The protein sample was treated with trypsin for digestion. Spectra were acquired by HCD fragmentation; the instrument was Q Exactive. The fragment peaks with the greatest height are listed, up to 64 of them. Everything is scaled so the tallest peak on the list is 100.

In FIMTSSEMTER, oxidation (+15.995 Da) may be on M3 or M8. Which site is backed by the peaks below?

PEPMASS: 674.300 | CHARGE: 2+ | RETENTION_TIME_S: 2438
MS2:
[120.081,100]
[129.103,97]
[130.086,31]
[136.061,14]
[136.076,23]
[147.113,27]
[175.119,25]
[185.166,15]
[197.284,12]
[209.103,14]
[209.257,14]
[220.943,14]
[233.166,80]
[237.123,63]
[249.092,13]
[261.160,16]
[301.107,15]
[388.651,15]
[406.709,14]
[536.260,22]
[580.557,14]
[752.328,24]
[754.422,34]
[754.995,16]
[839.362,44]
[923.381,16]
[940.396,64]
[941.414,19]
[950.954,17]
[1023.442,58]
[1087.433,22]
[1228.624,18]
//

With the modification at M3, the peptide reads FIM[Oxidation]TSSEMTER. Evidence: y6 at 752.328, y7 at 839.362 and y8 at 940.396. Fits M3. Does not fit M8.

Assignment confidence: 99%
Peak labels: 120.081 = imm. F, 233.166 = a2, 940.396 = y8, 1023.442 = y9-CH4SO, 839.362 = y7, 175.119 = y1, 752.328 = y6, 1087.433 = y9, 536.260 = y4, 923.381 = y8-NH3, 261.160 = b2, 249.092 = internal M[Oxidation]T